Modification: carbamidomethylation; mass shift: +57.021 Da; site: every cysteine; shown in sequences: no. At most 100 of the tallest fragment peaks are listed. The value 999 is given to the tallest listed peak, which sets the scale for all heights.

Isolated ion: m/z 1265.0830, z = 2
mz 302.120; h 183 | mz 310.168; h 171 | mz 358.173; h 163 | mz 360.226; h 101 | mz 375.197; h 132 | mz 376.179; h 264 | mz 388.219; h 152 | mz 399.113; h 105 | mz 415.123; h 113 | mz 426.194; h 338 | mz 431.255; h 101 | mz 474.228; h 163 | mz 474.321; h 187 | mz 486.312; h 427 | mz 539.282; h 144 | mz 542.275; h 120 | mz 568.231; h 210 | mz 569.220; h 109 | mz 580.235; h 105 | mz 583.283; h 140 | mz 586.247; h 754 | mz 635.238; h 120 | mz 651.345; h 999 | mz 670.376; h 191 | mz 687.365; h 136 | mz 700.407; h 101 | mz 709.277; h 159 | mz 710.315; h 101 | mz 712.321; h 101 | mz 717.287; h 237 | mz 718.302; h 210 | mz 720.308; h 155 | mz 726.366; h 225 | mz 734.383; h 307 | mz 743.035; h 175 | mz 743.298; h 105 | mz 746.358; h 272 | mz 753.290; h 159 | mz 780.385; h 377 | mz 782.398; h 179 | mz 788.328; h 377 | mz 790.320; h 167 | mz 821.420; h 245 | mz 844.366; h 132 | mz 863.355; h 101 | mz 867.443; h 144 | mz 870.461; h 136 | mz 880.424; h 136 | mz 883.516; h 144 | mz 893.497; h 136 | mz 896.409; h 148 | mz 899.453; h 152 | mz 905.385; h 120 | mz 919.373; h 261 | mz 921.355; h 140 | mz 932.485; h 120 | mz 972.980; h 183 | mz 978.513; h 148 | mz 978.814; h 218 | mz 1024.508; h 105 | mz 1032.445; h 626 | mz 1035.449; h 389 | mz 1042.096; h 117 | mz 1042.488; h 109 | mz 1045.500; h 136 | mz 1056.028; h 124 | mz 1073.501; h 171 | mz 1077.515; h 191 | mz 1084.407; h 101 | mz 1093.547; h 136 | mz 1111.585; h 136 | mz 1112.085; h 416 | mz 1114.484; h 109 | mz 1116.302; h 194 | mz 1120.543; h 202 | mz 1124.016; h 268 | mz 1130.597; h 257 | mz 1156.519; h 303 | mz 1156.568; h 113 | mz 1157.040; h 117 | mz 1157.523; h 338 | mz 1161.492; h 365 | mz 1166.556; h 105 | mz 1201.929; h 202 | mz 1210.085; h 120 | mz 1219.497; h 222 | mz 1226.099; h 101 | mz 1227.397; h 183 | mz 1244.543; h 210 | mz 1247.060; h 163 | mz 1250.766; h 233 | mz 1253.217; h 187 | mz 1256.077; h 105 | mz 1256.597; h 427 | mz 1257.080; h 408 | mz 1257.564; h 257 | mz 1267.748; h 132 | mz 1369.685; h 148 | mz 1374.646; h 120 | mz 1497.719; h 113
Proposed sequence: LGDNADMAMIELVDFNELYNGGK
Confidence: 0.65
Also possible: LGDNADMAMIELVDFNEIYNGGK [0.20]
Measured neutral mass: 2528.151 Da
Assigned peaks under the best match: 375.197 y4 | 651.345 y6 +LY | 780.385 y7 +E | 1156.519 y10 +DFN | 1497.719 y13 +ELV | 586.247 b6 | 717.287 b7 +M | 788.328 b8 +A | 919.373 b9 +M | 1032.445 b10 +I | 1161.492 b11 +E | 358.173 y4-NH3 | 568.231 b6-H2O | 569.220 b6-NH3 | 1257.564 b12-NH3 | 1256.077 precursor-H2O²⁺ | 1157.523 y10 M+1

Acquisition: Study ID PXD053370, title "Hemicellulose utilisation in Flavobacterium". Source species: Flavobacterium sp. F52. Whole-cell proteomics of Flavobacterium strains grown on xyloglucan versus glucose as sole carbon source to identify the machinery for xyloglucan utilisation. Triplicate cultures were compared by label-free quantification, revealing an induced polysaccharide utilisation locus (XyGUL). The protein sample was treated with trypsin for digestion. Note that the instrument was Orbitrap Fusion.